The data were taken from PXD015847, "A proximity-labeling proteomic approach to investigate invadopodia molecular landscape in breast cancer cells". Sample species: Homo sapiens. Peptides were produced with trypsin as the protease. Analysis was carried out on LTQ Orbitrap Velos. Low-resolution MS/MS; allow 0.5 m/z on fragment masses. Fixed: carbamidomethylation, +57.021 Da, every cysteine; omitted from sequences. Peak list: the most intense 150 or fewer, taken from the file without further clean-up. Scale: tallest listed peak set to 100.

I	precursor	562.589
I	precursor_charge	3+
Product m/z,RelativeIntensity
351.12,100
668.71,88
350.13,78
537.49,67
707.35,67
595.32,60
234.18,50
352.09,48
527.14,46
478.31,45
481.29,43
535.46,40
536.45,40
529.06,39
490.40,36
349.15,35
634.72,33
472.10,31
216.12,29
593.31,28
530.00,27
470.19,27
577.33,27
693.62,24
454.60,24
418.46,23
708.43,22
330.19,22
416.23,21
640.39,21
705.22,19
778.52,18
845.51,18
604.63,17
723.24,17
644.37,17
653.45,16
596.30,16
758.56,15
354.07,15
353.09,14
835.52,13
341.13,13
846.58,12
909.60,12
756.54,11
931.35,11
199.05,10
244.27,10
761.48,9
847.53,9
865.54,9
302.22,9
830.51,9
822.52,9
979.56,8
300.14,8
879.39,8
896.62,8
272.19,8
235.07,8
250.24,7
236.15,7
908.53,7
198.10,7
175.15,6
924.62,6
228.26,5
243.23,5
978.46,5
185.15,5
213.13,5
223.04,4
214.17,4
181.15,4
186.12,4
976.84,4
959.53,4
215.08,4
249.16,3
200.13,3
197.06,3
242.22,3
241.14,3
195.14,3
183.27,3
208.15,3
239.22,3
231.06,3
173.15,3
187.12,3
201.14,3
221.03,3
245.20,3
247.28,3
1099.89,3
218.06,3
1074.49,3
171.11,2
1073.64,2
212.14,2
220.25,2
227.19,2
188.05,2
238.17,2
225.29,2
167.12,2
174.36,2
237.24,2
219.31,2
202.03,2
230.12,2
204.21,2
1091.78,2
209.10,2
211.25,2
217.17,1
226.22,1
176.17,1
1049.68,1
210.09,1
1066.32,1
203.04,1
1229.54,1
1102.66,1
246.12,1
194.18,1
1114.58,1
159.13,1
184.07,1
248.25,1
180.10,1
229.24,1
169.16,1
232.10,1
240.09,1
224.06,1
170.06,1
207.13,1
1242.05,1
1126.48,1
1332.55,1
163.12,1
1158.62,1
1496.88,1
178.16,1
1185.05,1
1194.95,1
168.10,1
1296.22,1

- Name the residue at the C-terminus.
  R, arginine.

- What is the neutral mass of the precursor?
  1684.745 Da, where the mass equals 3 times (m/z − 1.00728).

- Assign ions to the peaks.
  175.15 is y1+, 272.19 is y2+, 185.15 is y3++, 593.31 is y5+, 707.35 is y6+, 822.52 is y7+, 909.60 is y8+, 604.63 is y11++, 979.56 is b9+, 490.40 is b9++, 756.54 is b14++, 247.28 is b2-H2O+, 481.29 is b9-H2O++, 350.13 is a3+, 354.07 is y6++ or b6++, 708.43 is y6+ isotope

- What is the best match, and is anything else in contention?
  YTLTVQASDNGS(ph)PPR
Assignment confidence: confident
Lower-ranked matches: none close